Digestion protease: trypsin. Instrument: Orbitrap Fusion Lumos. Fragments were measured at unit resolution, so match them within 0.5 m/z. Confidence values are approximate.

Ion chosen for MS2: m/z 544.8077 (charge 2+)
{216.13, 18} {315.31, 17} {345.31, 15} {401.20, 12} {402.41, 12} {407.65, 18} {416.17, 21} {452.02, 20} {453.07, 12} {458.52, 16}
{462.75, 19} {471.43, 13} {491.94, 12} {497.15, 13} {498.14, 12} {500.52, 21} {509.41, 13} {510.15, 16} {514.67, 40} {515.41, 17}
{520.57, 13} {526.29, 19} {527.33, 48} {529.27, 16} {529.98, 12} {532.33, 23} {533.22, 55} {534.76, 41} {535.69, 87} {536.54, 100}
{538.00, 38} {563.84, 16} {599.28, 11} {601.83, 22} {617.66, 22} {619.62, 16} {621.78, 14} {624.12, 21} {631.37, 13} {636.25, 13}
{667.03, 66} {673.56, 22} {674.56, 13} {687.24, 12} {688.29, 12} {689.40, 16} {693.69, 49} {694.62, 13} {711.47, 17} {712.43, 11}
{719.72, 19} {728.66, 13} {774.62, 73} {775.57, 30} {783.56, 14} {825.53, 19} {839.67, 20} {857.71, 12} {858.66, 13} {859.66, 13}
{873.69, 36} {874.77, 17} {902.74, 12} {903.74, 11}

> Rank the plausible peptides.
TNVTQSLLGR (confidence 99%)

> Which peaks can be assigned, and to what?
- precursor-18(2+), 535.69
- y7, 774.62
- y8, 873.69
- y7 iso1, 775.57
- y6, 673.56
- b4, 416.17
- b8-18, 839.67
- b2, 216.13
- y8 iso1, 874.77
- b3, 315.31
- y4, 458.52
- y3, 345.31
- b6, 631.37
- b8, 857.71

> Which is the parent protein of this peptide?
SAC domain-containing protein (SELMODRAFT_173342, D8RQA4), residues 393 to 402; number of other genes with the same peptide: 1.

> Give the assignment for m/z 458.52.
The ion observed at m/z 458.52 is y4. It represents the last 4 residues (LLGR), charge 1+.